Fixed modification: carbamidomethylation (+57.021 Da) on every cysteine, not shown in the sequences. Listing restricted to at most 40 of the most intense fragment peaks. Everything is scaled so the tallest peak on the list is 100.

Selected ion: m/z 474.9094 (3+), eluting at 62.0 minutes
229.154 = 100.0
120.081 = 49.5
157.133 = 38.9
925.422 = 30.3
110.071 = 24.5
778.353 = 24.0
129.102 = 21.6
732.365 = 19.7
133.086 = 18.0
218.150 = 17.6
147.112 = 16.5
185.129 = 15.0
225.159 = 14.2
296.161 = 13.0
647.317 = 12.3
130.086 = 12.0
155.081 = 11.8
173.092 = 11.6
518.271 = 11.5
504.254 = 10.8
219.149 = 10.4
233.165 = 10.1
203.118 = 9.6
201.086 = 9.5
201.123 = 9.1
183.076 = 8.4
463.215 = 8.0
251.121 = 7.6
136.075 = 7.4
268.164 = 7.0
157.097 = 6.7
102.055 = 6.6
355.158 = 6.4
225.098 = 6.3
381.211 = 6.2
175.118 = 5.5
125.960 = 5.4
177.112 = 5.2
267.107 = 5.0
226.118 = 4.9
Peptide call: EAIAIFMEHSFK (0.99)
Modifications: none
Theoretical neutral mass: 1421.7013 Da
Explained intensity: 43%
Cleavages seen: 7 of 11
Neutral mass: 1421.706 Da
Identified fragments: {"y1 +K": 147.112, "y3 +SF": 381.211, "y4 +H": 518.271, "y5 +E": 647.317, "y6 +M": 778.353, "y7 +F": 925.422, "y7^2": 463.215, "b2 +EA": 201.086, "y1-H2O": 129.102, "y1-NH3": 130.086, "b2-H2O": 183.076, "b3-H2O": 296.161, "a1": 102.055, "a2": 173.092, "imm(H)": 110.071, "imm(F)": 120.081}

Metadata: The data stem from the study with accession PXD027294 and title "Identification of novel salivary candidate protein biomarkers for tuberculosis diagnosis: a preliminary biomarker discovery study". Species: Homo sapiens. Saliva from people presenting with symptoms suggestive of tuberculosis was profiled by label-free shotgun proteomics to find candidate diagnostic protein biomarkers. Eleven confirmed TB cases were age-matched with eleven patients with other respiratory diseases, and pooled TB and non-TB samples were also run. Recorded for this sample: material: saliva. The sample was digested using trypsin. The peptide ions were fragmented by HCD; the mass spectrometer was Q Exactive.